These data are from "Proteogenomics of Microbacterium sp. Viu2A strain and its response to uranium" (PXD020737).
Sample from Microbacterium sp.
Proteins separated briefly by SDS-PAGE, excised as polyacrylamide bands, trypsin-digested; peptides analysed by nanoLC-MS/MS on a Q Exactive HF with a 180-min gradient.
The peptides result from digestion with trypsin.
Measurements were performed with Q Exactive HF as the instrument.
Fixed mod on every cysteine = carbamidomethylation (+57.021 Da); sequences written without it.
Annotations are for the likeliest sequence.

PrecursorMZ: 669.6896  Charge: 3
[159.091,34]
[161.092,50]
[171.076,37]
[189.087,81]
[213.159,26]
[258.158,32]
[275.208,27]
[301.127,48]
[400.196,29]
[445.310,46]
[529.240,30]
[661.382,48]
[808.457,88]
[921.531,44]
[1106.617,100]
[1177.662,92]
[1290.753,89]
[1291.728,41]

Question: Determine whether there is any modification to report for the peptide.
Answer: Modifications to report: none.

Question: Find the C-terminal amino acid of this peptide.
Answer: K, lysine.

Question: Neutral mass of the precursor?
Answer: Mass (neutral) 2006.047 Da, computed as (m/z − 1.00728) × 3.

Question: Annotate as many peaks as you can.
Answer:
* 1106.617 = y10
* 1177.662 = y11
* 1290.753 = y12
* 808.457 = y7
* 189.087 = b2
* 161.092 = a2
* 661.382 = y6
* 301.127 = int NW
* 445.310 = y4
* 921.531 = y8
* 171.076 = b2-H2O
* 159.091 = Imm-W
* 529.240 = int ENWV
* 400.196 = int NWV
* 275.208 = y2
* 213.159 = int VL

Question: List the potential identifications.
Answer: TSENWVLAGQLFTDGLKK 99%

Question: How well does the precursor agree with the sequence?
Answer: We calculate m/z 669.6897, so the error is -0.2 ppm.

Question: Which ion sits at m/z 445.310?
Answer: That peak, m/z 445.310, is y4: the last 4 residues (GLKK), charge 1+.

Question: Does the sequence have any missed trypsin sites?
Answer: Uncut after K17; total 1.

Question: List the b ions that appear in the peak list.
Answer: b2.